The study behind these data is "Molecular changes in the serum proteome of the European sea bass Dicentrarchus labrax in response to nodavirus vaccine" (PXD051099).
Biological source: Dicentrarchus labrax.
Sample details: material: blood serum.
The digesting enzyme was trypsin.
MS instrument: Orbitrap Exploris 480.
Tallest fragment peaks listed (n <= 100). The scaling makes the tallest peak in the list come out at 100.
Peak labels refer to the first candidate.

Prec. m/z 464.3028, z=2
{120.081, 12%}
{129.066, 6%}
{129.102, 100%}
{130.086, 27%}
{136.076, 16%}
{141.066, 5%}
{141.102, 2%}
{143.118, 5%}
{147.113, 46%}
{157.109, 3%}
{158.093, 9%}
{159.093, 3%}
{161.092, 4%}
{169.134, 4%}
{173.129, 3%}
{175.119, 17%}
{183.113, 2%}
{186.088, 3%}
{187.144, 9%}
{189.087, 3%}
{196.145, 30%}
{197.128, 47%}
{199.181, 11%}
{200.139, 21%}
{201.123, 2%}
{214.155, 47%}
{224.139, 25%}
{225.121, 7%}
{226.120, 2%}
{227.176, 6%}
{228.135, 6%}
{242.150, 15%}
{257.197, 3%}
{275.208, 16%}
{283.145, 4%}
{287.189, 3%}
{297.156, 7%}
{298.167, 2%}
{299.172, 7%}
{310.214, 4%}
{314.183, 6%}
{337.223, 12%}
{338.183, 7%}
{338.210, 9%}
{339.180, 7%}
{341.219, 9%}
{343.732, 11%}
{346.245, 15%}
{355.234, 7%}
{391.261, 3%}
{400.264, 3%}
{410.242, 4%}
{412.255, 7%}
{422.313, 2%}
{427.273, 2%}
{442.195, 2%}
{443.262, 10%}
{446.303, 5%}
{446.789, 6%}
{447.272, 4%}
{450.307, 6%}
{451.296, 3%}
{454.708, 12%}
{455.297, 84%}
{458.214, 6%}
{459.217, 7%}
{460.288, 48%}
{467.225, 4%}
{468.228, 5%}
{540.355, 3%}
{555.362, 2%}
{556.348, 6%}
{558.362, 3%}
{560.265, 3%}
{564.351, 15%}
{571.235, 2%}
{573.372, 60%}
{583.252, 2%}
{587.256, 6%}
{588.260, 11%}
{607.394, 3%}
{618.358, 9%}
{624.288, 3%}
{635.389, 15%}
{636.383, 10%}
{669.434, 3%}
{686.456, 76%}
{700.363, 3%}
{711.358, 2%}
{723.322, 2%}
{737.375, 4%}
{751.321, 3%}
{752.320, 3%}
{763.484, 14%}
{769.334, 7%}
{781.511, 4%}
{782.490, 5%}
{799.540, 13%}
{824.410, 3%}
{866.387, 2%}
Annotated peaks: 129.102 = y1-H2O+; 455.297 = prec-H2O++; 686.456 = y6+; 573.372 = y5+; 460.288 = y4+; 214.155 = a2+; 147.113 = y1+; 130.086 = y1-NH3+; 224.139 = b2-H2O+; 200.139 = internal AK; 275.208 = y2+; 635.389 = b6-H2O+; 564.351 = b5-H2O+; 346.245 = y3+; 242.150 = b2+; 763.484 = b7-H2O+; 799.540 = y7+; 337.223 = b3-H2O+; 343.732 = y6++; 199.181 = internal LL-CO; 443.262 = y4-NH3+; 158.093 = internal NA-CO; 338.210 = b3-NH3+; 341.219 = internal LLN; 299.172 = internal LNA; 412.255 = internal LLNA; 225.121 = b2-NH3+; 355.234 = b3+; 228.135 = internal LN; 556.348 = y5-NH3+; 227.176 = internal LL; 314.183 = internal NAK; 450.307 = b4-H2O+; 451.296 = b4-NH3+; 669.434 = y6-NH3+; 257.197 = y2-H2O+; 186.088 = internal NA; 287.189 = y5++
Putative IDs:
#1 QLLLNAKK	very high
Molecular formula: C42H78N12O11
Calculated mass: 926.5913 Da
Error: -0.3 ppm
Share of listed intensity explained: 68%
Backbone bonds with an ion: 7 of 7
Source protein: B30.2/SPRY domain-containing protein (si:ch211-14a17.10, A0A8P4GA14)
Residues: 339-346
Observed mass: 926.591 Da
Order not fixed by the main ion series: none